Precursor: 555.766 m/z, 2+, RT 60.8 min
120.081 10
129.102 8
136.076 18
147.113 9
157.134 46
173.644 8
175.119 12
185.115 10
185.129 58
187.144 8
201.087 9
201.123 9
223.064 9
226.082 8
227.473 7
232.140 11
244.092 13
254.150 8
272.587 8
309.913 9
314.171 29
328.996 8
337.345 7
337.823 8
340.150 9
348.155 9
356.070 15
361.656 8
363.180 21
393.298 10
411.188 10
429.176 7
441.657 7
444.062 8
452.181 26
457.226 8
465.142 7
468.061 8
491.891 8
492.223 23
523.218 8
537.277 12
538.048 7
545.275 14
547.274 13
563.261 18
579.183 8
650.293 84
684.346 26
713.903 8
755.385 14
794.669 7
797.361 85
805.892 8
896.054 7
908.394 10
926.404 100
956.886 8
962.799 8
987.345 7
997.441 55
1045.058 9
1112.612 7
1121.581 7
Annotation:
  120.081 F immonium
  157.134 a2
  175.119 y1
  185.129 b2
  201.087 int(AE)
  232.140 y2
  314.171 b3
  348.155 int(AEF)
  363.180 y3
  492.223 y4
  563.261 y5
  650.293 y6
  797.361 y7
  908.394 y8-H2O
  926.404 y8
  997.441 y9
Leading candidate: IAEFSAEMGR
Estimated confidence: very strong
Elemental formula: C47H75N13O16S
Theoretical neutral mass: 1109.5175 Da
Intensity explained: 56%
Bond coverage: 9 of 9
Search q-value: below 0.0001
Source protein: Uncharacterized protein (CHLRE_02g099150v5, A8I1Y7)
Residues: 160-169
Protein's organism: Chlamydomonas reinhardtii
Order taken from the database: none

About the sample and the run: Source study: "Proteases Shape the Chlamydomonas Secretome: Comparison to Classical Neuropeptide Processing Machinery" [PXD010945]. Organism(s): Chlamydomonas reinhardtii. The sample: material: soluble secretome of mating gametes; extract: SDS-PAGE gel slice, tryptic digest. Cleavage enzyme: trypsin. Acquired on Orbitrap Fusion.